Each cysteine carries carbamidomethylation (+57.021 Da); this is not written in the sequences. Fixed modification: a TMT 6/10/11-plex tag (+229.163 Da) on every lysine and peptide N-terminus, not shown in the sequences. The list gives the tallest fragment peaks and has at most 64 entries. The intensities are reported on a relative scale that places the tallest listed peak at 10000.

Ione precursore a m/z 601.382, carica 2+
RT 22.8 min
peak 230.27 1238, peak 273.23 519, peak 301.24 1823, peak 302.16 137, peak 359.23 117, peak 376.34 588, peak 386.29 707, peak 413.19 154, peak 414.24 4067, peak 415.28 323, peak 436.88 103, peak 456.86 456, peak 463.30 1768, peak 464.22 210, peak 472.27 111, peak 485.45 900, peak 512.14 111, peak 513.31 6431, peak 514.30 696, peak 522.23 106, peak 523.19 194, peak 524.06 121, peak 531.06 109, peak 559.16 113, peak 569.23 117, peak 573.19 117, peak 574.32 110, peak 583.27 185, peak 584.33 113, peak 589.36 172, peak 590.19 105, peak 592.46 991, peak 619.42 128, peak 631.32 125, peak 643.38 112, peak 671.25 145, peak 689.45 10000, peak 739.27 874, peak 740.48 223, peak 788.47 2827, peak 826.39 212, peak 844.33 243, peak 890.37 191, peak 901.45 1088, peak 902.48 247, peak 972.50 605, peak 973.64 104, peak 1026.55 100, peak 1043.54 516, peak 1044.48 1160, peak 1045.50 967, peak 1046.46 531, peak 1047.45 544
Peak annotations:
  376.34 y1
  463.30 y2
  689.45 y4
  788.47 y5
  901.45 y6
  301.24 b1
  414.24 b2
  513.31 b3
  739.27 b5
  826.39 b6
  273.23 a1
  386.29 a2
  485.45 a3
  415.28 b2 13C
  464.22 y2 13C
  514.30 b3 13C
  902.48 y6 13C
Ranking: {"AIVPESK": "99%"}
Modified residues: only the fixed ones
Matched intensity: 76%
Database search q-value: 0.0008
Protein's organism: Homo sapiens
Residues whose order the peaks leave open: P4-E5

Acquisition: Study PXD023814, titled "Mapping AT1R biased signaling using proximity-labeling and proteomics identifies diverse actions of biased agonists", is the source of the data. Taxonomy: Homo sapiens. Conditions of this sample: material: cells (streptavidin-enriched proximity-labeled proteins); genotype: doxycycline-inducible AT1R-APEX overexpression; extract: biotin-streptavidin enrichment; method: TMT multiplexed labeling, Orbitrap. Protease used: trypsin. How were the ions fragmented? By CID. Fragment masses are of low resolution, good to about 0.5 m/z.